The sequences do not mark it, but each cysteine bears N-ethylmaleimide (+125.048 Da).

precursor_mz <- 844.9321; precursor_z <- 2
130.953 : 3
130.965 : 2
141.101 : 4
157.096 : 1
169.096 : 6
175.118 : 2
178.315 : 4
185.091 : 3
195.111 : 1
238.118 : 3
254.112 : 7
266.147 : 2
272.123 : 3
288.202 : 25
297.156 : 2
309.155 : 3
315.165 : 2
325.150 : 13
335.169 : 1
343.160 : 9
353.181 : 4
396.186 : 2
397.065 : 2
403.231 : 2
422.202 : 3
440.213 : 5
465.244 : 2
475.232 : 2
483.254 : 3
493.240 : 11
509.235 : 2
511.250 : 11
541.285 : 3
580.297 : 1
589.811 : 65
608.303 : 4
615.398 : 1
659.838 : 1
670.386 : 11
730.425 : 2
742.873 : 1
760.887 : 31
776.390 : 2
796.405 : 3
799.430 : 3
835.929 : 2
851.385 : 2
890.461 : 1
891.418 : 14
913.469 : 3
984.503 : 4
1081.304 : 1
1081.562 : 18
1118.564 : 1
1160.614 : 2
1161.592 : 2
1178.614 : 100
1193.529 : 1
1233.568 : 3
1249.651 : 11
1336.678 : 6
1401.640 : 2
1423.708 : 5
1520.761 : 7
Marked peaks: 175.118 = y1+, 288.202 = y2+, 403.231 = y3+, 670.386 = y6+, 799.430 = y7+, 913.469 = y8+, 984.503 = y9+, 1081.562 = y10+, 541.285 = y10++, 1178.614 = y11+, 589.811 = y11++, 1249.651 = y12+, 1336.678 = y13+, 1423.708 = y14+, 1520.761 = y15+, 760.887 = y15++, 796.405 = y16++, 169.096 = b2+, 266.147 = b3+, 353.181 = b4+, 440.213 = b5+, 511.250 = b6+, 608.303 = b7+, 776.390 = b9+, 1160.614 = y11-H2O+, 1161.592 = y11-NH3+, 659.838 = y13-H2O++, 335.169 = b4-H2O+, 422.202 = b5-H2O+, 493.240 = b6-H2O+, 141.101 = a2+, 483.254 = a6+, 835.929 = precursor-H2O++, 157.096 = internal-PS-CO, 185.091 = internal-PS, 195.111 = internal-PP, 254.112 = internal-PSS-H2O, 272.123 = internal-PSS, 343.160 = internal-APSS, 509.235 = internal-PPANE
Ranking:
* PAPSSAPPANEPAVDLR | confident
Modifications: none; Intensity explained: 85%; Cleavages seen: 14 of 16; Measured neutral mass: 1687.850 Da; Residues the ladder does not order: P12-V14

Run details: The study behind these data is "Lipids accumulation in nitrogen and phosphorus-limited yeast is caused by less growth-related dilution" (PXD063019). The study covers Yarrowia lipolytica and Rhodotorula toruloides. Sample details: strain: IFO0880; material: cells; method: label-free data-dependent acquisition, Orbitrap Fusion Lumos. Peptides were generated by digestion with trypsin. The data were collected using HCD fragmentation.